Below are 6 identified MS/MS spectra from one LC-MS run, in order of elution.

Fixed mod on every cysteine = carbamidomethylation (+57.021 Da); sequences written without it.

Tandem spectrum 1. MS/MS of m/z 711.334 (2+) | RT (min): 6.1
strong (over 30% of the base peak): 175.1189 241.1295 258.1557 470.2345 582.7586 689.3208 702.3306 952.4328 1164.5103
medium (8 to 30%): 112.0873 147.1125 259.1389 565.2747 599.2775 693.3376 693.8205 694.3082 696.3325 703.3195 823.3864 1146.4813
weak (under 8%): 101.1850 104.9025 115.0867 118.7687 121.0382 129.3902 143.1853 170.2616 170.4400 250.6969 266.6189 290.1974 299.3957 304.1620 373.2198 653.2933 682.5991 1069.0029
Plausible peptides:
1) TRPDETGSSSQTR | 90%
Peaks accounted for:
mz,ion
112.09,immonium R-NH3
175.12,y1
241.13,b2-NH3
258.16,b2
259.14,y2-NH3
470.23,b4
582.76,y11 2+
599.28,b5
702.33,parent-H2O 2+
823.39,y8
952.43,y9
1164.51,y11

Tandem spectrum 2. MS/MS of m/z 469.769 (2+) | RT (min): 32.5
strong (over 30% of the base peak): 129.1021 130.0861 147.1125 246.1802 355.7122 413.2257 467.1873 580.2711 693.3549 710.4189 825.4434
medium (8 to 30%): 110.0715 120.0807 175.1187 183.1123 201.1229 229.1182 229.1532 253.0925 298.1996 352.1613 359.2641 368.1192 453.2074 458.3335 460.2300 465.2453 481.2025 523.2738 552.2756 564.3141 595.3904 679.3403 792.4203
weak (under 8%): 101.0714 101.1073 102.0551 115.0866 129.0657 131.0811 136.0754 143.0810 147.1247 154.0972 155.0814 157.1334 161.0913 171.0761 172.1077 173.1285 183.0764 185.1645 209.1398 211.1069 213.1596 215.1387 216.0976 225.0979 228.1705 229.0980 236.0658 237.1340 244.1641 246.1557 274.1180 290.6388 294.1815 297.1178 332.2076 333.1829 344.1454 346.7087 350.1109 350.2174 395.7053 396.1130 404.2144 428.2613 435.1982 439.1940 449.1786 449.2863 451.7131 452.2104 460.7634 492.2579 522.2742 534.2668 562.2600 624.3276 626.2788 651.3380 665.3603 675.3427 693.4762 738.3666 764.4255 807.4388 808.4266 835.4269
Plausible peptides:
1) IDDHVIVK | 99%
Peaks accounted for:
mz,ion
101.11,immonium K
110.07,immonium H
129.10,y1-H2O
130.09,y1-NH3
147.11,y1
185.16,int(VI-CO)
201.12,a2
209.14,int(HV-CO)
211.11,b2-H2O
213.16,int(VI)
225.10,int(DH-CO)
228.17,y2-H2O
229.12,b2
229.15,y2-NH3
237.13,int(HV)
246.18,y2
253.09,int(DH)
290.64,b5 2+
298.20,y5 2+
344.15,b3
346.71,y6-H2O 2+
350.22,int(HVI)
352.16,int(DHV)
355.71,y6 2+
359.26,y3
368.12,int(DDH)
413.23,y7 2+
449.29,int(HVIV)
453.21,a4
458.33,y4
460.76,parent-H2O 2+
465.25,int(DHVI)
467.19,int(DDHV)
481.20,b4
552.28,a5
562.26,b5-H2O
580.27,b5
595.39,y5
665.36,a6
675.34,b6-H2O
693.35,b6
710.42,y6
764.43,a7
792.42,b7
807.44,y7-H2O
825.44,y7

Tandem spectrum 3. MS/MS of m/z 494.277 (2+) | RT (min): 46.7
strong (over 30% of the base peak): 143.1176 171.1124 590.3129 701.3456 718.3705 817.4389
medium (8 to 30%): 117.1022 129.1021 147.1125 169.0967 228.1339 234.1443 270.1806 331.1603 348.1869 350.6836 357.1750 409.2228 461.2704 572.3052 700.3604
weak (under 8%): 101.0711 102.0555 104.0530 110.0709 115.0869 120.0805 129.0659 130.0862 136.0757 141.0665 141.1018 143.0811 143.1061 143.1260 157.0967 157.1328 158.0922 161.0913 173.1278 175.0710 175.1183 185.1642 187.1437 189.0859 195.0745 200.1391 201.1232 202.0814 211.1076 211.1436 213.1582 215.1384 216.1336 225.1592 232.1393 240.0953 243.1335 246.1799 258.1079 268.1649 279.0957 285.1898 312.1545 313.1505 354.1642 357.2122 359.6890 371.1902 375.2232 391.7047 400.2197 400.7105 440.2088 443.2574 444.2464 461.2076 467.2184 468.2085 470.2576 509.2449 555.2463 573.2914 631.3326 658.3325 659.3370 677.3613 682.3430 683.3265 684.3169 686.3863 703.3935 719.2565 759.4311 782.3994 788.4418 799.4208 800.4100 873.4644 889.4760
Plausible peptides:
1) GLVQELNSK | 99%
Peaks accounted for:
mz,ion
101.07,immonium Q
102.06,immonium E
129.10,y1-H2O
130.09,y1-NH3
143.12,a2
147.11,y1
171.11,b2
185.16,int(LV-CO)
200.14,int(VQ-CO)
202.08,int(NS)
213.16,int(LV)
215.14,int(EL-CO)
216.13,y2-H2O
228.13,int(VQ)
234.14,y2
240.10,int(QE-H2O)
243.13,int(EL)
258.11,int(QE)
270.18,b3
331.16,y3-NH3
348.19,y3
350.68,y6-H2O 2+
357.18,int(VQE)
359.69,y6 2+
371.19,int(QEL)
400.22,y7-H2O 2+
400.71,y7-NH3 2+
409.22,y7 2+
443.26,y4-H2O
444.25,y4-NH3
461.27,y4
470.26,int(LVQE)
572.31,y5-H2O
573.29,y5-NH3
590.31,y5
700.36,y6-H2O
701.35,y6-NH3
718.37,y6
800.41,y7-NH3
817.44,y7

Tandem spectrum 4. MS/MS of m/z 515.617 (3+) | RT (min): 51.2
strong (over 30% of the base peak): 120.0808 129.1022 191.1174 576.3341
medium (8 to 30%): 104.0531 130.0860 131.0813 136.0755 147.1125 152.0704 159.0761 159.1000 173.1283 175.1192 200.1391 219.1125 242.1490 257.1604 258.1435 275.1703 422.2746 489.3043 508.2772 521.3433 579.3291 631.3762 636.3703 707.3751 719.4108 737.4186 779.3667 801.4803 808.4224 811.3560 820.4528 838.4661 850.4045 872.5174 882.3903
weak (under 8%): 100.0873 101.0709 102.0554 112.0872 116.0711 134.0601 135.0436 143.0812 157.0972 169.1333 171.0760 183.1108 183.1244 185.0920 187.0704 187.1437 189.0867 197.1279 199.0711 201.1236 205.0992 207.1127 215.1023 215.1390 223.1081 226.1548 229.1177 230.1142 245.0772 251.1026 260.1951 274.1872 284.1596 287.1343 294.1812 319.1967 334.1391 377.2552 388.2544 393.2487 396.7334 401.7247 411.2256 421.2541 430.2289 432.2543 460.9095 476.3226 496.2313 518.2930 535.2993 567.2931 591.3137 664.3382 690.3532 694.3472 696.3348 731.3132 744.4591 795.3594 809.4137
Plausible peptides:
1) KPPVVDTTMSTLQK | 99%
Peaks accounted for:
mz,ion
101.07,immonium Q
104.05,immonium M
129.10,y1-H2O
130.09,y1-NH3
147.11,y1
226.15,b2
257.16,y2-H2O
258.14,y2-NH3
275.17,y2
294.18,int(PPV)
388.25,y3
393.25,int(PPVV)
411.23,b8-NH3 2+
422.27,b4
430.23,int(STLQ)
489.30,y4
508.28,int(PPVVD)
521.34,b5
576.33,y5
636.37,b6
690.35,y6-NH3
707.38,y6
719.41,b7-H2O
737.42,b7
808.42,y7
820.45,b8-H2O
838.47,b8

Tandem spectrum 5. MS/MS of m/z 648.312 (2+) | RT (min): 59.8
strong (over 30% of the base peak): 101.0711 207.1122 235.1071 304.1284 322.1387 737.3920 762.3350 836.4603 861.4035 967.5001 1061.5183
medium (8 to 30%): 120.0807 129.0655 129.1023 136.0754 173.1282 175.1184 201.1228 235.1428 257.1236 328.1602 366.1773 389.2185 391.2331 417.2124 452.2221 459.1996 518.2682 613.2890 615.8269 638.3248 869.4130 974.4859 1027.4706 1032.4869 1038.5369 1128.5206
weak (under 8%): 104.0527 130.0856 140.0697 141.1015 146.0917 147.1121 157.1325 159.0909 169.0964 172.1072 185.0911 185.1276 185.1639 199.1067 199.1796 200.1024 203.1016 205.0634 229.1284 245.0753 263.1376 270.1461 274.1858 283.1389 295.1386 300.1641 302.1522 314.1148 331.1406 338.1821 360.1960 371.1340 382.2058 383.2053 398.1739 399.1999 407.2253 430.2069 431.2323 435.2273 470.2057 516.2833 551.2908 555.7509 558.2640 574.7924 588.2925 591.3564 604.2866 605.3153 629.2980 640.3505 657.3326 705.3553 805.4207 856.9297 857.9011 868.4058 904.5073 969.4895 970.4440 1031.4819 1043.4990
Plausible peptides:
1) SFSLVDESANAR | 99%
Peaks accounted for:
mz,ion
120.08,immonium F
173.13,int(SL-CO)
175.12,y1
201.12,int(SL)
207.11,a2
229.13,y2-NH3
235.11,b2
245.08,int(DE)
257.12,int(ANA)
304.13,b3-H2O
322.14,b3
360.20,y3
407.23,a4
417.21,b4-H2O
431.23,y4
435.23,b4
516.28,b5-H2O
518.27,y5
629.30,y6-H2O
762.34,y7
861.40,y8
974.49,y9
1043.50,y10-H2O
1061.52,y10

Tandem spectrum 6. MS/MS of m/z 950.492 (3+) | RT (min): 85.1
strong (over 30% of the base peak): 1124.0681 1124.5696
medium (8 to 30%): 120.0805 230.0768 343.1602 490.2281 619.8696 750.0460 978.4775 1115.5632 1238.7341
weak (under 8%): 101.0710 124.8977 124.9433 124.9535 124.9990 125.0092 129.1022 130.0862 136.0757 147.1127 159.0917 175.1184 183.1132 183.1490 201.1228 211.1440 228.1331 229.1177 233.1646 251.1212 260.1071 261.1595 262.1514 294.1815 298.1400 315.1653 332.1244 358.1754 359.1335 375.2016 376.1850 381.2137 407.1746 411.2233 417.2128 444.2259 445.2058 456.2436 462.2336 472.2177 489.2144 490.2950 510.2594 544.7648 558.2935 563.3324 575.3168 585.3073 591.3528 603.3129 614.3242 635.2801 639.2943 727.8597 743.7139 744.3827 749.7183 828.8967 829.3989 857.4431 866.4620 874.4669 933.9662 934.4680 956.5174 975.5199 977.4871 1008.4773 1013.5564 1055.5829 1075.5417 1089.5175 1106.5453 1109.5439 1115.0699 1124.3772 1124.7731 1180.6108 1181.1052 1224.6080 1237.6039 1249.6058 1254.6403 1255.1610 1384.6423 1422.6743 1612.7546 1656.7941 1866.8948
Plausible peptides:
1) DGGLFIPPVSPLPHSSGSETGSINQISR | 90%
Peaks accounted for:
mz,ion
101.07,immonium Q
120.08,immonium F
175.12,y1
228.13,int(GGL)
230.08,b3
262.15,y2
294.18,int(PPV)
315.17,a4
343.16,b4
375.20,int(GGLF)
381.21,int(PPVS)
462.23,a5
472.22,b5-H2O
490.23,b5
575.32,a6
585.31,b6-H2O
591.35,int(PPVSPL)
603.31,b6
828.90,y16 2+
829.40,y16 2+ 13C
857.44,y8-NH3
874.47,y8
933.97,y18 2+
934.47,y18 2+ 13C
975.52,y9
977.49,y19 2+
1075.54,y21 2+
1115.07,y22-H2O 2+
1115.56,y22-NH3 2+
1124.07,y22 2+
1124.57,y22 2+ 13C
1180.61,y23 2+
1181.11,y23 2+ 13C
1422.67,y14
1656.79,y16

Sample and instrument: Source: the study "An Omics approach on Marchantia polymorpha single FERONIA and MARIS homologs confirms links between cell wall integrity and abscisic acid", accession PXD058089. Sampled organism(s): Marchantia polymorpha. The protease used was trypsin. Mass spectrometer: Q Exactive Plus. Fragmentation method: HCD.